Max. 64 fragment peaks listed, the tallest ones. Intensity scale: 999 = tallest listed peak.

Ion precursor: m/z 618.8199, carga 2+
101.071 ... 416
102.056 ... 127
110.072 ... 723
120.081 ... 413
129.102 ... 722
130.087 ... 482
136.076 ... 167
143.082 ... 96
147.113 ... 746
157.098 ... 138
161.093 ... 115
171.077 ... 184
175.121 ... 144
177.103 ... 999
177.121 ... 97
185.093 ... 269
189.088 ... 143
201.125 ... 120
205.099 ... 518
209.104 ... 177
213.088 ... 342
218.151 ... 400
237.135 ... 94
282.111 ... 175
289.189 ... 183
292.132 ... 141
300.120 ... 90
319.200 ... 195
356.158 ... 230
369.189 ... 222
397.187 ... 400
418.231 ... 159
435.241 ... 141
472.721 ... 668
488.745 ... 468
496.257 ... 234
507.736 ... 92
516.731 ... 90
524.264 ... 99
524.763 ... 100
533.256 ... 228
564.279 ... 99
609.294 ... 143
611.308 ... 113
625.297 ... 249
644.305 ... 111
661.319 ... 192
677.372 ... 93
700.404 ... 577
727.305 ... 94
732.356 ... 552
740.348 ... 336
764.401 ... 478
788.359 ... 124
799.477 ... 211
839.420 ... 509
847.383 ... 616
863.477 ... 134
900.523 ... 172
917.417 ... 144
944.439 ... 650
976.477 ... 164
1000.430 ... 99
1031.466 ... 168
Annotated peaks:
mz,ion
175.12,y1
435.24,y3
564.28,y4
677.37,y5
764.40,y6
863.48,y7
700.40,y6-CH4SO
799.48,y7-CH4SO
900.52,y8-CH4SO
356.16,b4-H2O
101.07,imm(Q)
102.06,imm(E)
Assignment: GSQTVSLEIM(+15.99)R (90%)
Monoisotopic mass: 1235.6180 Da; Bond coverage: 6 of 10; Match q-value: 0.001; From protein: Mitochondrial RNA-splicing protein MRS3 (MRS3, P10566); Protein positions: 251-261; Measured neutral mass: 1235.625 Da

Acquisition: The biological source of the sample is Saccharomyces cerevisiae. Recorded for this sample: material: mitochondria; genotype: wild type; method: Orbitrap Exploris 480, DDA positive mode. The proteins had been digested by trypsin. Fragmentation by HCD.